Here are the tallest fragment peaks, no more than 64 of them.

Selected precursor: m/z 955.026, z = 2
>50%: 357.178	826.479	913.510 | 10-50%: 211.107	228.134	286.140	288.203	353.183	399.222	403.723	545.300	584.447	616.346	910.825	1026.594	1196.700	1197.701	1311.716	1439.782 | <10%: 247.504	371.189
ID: VQELQDK[Acetyl]LSPLAQELR 0.99
Modified residues: acetylation on K7; Monoisotopic mass: 1908.0316 Da; Matched intensity: 88%; Cleavages seen: 11 of 15; Protein's organism: Bos taurus; Order not fixed by the main ion series: V1-Q2, P10-L11, Q13-E14, L15-R16
Peak annotations: {"913.510": "y8", "826.479": "y7", "357.178": "b3", "228.134": "b2", "1026.594": "y9", "1311.716": "y11", "1439.782": "y12", "1197.701": "y10 isotope", "1196.700": "y10", "545.300": "y4", "211.107": "b2-NH3", "616.346": "y5", "399.222": "DK[Acetyl]L internal", "288.203": "y2", "286.140": "DK[Acetyl] internal"}

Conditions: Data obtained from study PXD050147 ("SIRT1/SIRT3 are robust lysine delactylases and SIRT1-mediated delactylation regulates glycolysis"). Organism(s): Homo sapiens. Sample conditions: strain: HepG2; material: cells; health: hepatoblastoma; genotype: wild type; extract: lysine acetylation peptide enrichment (pan anti-Kac). enzyme=trypsin. Precursors were fragmented using HCD; instrument: Q Exactive HF.